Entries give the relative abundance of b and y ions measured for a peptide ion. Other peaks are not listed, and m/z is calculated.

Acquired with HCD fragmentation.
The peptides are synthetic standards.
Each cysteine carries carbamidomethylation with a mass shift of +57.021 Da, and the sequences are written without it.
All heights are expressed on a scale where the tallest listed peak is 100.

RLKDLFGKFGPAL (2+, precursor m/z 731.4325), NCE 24
	665.885 (I=100) [b(12)++]
	513.314 (I=50) [b(4)+]
	958.583 (I=40) [b(8)+]
	300.192 (I=34) [y(3)+]
	357.213 (I=33) [y(4)+]
	949.551 (I=32) [y(9)+]
	1162.673 (I=28) [b(10)+]
	1105.652 (I=25) [b(9)+]
	504.282 (I=20) [y(5)+]
	553.329 (I=14) [b(9)++]
	581.840 (I=13) [b(10)++]
	773.467 (I=10) [b(6)+]
	689.398 (I=9) [y(7)+]
	398.287 (I=9) [b(3)+]
	132.102 (I=8) [y(1)+]
	630.367 (I=7) [b(11)++]
	626.398 (I=7) [b(5)+]
	830.488 (I=6) [b(7)+]
	1064.578 (I=6) [y(10)+]
	836.466 (I=5) [y(8)+]
	203.139 (I=4) [y(2)+]

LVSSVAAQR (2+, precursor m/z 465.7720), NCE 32
	718.384 (I=100) [y(7)+]
	213.160 (I=19) [b(2)+]
	445.252 (I=19) [y(4)+]
	631.352 (I=11) [y(6)+]
	544.320 (I=8) [y(5)+]
	817.453 (I=6) [y(8)+]
	175.119 (I=5) [y(1)+]
	374.215 (I=5) [y(3)+]
	300.192 (I=2) [b(3)+]
	303.178 (I=1) [y(2)+]
	272.664 (I=1) [y(5)++]
	387.224 (I=1) [b(4)+]
	359.696 (I=1) [y(7)++]
	486.292 (I=1) [b(5)+]
	316.180 (I=1) [y(6)++]

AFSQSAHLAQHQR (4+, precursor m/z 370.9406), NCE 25
	524.276 (I=100) [y(9)++]
	631.821 (I=30) [y(11)++]
	421.550 (I=29) [y(11)+++]
	445.241 (I=28) [y(7)++]
	639.332 (I=27) [y(5)+]
	752.416 (I=16) [y(6)+]
	588.305 (I=15) [y(10)++]
	440.236 (I=13) [y(3)+]
	480.760 (I=13) [y(8)++]
	219.113 (I=13) [b(2)+]
	568.295 (I=11) [y(4)+]
	303.178 (I=9) [y(2)+]
	376.712 (I=6) [y(6)++]
	470.573 (I=5) [y(12)+++]
	392.539 (I=4) [y(10)+++]
	175.119 (I=4) [y(1)+]
	320.170 (I=3) [y(5)++]
	349.853 (I=3) [y(9)+++]
	220.622 (I=3) [y(3)++]
	297.163 (I=2) [y(7)+++]
	889.475 (I=2) [y(7)+]
	1047.544 (I=1) [y(9)+]
	960.512 (I=1) [y(8)+]
	284.651 (I=1) [y(4)++]
	306.145 (I=1) [b(3)+]
	320.842 (I=1) [y(8)+++]

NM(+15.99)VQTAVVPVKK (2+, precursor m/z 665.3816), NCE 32
	262.086 (I=100) [b(2)+]
	471.329 (I=100) [y(4)+]
	841.551 (I=43) [y(8)+]
	969.609 (I=42) [y(9)+]
	1068.678 (I=38) [y(10)+]
	361.154 (I=28) [b(3)+]
	570.397 (I=21) [y(5)+]
	740.503 (I=21) [y(7)+]
	275.208 (I=19) [y(2)+]
	669.466 (I=12) [y(6)+]
	760.366 (I=9) [b(7)+]
	147.113 (I=9) [y(1)+]
	489.213 (I=8) [b(4)+]
	661.297 (I=5) [b(6)+]
	859.434 (I=5) [b(8)+]
	590.260 (I=4) [b(5)+]
	608.360 (I=3) [y(11)++]
	374.276 (I=3) [y(3)+]
	534.842 (I=2) [y(10)++]
	485.308 (I=2) [y(9)++]
	1183.650 (I=1) [b(11)+]